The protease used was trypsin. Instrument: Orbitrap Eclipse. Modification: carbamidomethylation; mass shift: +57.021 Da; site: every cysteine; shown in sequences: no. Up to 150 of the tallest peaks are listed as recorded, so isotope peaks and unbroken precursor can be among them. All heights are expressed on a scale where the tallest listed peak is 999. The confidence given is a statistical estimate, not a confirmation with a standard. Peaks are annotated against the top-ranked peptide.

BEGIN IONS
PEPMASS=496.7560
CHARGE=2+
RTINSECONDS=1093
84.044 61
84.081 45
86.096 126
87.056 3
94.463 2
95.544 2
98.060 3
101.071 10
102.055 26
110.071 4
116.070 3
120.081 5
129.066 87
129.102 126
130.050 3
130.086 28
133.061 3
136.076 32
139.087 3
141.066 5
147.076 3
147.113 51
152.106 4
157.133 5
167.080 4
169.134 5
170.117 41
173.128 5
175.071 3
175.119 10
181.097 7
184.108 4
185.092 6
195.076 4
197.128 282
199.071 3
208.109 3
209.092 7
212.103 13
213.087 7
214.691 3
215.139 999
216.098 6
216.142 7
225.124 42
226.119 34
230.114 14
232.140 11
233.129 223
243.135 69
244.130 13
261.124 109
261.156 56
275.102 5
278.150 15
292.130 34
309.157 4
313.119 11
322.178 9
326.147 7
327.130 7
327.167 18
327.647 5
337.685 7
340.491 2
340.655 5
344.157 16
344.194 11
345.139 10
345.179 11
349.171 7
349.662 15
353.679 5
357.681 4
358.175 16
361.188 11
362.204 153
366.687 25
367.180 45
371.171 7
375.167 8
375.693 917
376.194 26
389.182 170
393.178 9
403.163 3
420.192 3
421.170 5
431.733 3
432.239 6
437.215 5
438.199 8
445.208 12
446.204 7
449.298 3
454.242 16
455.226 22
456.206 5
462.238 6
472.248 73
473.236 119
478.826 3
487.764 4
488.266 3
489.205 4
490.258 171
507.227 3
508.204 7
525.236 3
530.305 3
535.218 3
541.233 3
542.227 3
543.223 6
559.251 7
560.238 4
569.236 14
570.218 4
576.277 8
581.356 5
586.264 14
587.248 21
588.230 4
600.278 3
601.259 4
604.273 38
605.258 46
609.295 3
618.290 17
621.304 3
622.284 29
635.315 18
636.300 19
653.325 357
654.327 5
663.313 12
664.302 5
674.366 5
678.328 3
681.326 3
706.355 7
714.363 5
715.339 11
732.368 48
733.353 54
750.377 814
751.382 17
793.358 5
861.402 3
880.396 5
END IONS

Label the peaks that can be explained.
147.113 y1 +K, 261.156 y2 +N, 362.204 y3 +T, 490.258 y4 +Q, 653.325 y5 +Y, 327.167 y5++, 750.377 y6 +P, 375.693 y6++, 432.239 y7++ +I, 243.135 b2 +EI, 129.102 y1-H2O, 130.086 y1-NH3, 244.130 y2-NH3, 344.194 y3-H2O, 345.179 y3-NH3, 472.248 y4-H2O, 473.236 y4-NH3, 635.315 y5-H2O, 636.300 y5-NH3, 733.353 y6-NH3, 366.687 y6-H2O++, 367.180 y6-NH3++, 225.124 b2-H2O, 322.178 b3-H2O, 715.339 b6-NH3, 102.055 a1, 215.139 a2, 212.103 internal QT-H2O, 216.098 internal TN, 230.114 internal QT, 233.129 internal PY-CO, 261.124 internal PY, 292.130 internal YQ, 326.147 internal QTN-H2O, 344.157 internal QTN, 375.167 internal YQT-H2O, 389.182 internal PYQ, 393.178 internal YQT, 604.273 internal PYQTN, 84.044 imm. E-H2O, 84.081 imm. K-NH3, 86.096 imm. L/I, 87.056 imm. N, 101.071 imm. Q, 136.076 imm. Y, 216.142 a2 13C, 376.194 y6++ 13C, 654.327 y5 13C, 751.382 y6 13C

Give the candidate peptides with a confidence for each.
EIPYQTNK
Certainty: firm
Probably mixed in: ISDSELDSK [z=2] - 349.171 y3, 678.328 y6, 793.358 y7, 880.396 y8